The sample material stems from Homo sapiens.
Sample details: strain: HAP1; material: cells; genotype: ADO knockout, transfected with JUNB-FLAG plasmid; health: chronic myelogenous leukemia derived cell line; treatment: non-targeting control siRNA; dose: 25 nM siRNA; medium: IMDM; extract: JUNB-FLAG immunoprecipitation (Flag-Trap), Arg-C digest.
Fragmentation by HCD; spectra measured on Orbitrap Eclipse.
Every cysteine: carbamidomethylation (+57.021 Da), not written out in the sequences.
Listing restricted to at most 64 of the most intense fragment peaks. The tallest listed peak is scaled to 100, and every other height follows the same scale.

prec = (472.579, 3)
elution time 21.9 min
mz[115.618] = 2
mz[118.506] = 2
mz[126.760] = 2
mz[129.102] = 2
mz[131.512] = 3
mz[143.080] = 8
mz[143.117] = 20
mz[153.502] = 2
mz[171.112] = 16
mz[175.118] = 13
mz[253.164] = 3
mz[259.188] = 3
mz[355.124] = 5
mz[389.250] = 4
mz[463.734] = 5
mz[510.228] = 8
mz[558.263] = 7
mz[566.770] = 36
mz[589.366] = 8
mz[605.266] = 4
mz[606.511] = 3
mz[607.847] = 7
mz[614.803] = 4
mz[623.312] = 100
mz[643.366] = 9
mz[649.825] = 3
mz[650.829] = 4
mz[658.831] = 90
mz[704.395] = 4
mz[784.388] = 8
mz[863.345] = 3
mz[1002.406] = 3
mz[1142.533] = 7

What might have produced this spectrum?
#1 VAILREEGSNGDR - 0.99

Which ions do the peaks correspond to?
a2 143.12, b2 171.11, y1 175.12, y9^2+ 510.23, y10-NH3^2+ 558.26, y10^2+ 566.77, y6 605.27, y11-NH3^2+ 614.80, y11^2+ 623.31, y12-H2O^2+ 649.83, y12^2+ 658.83, y8 863.35

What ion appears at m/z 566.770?
mz=566.770; ion=y10^2+; description=the last 10 residues (LREEGSNGDR), charge 2+

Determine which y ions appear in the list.
y1, y6, y8, y9, y10, y11 and y12.